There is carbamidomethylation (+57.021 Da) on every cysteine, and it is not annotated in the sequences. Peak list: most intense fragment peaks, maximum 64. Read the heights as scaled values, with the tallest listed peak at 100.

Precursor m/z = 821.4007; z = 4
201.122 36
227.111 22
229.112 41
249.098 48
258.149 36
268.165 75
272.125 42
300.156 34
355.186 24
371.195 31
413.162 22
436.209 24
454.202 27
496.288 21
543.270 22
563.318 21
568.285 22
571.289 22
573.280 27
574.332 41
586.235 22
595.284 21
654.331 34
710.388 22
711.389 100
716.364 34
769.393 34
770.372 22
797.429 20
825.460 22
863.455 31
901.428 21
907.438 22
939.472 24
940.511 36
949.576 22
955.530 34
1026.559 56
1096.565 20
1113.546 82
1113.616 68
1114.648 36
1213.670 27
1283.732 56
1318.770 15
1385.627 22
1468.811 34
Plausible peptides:
  VEAAEATPVALDSDTSGAENAAVSAMLHAVAASR (60%)
Observed mass: 3281.574 Da
Labelled peaks: 201.122 (a2), 268.165 (internal-PVA), 272.125 (internal-EAA), 300.156 (b3), 371.195 (b4), 574.332 (y6), 711.389 (y7), 863.455 (y18²⁺), 939.472 (b10), 955.530 (y9), 1026.559 (y10), 1096.565 (y11-NH3)

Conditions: Sample species: Homo sapiens. Sample conditions: material: induced pluripotent stem cells; strain: 32R1-P32. For digestion, trypsin was used. Instrument for these spectra: TripleTOF 5600.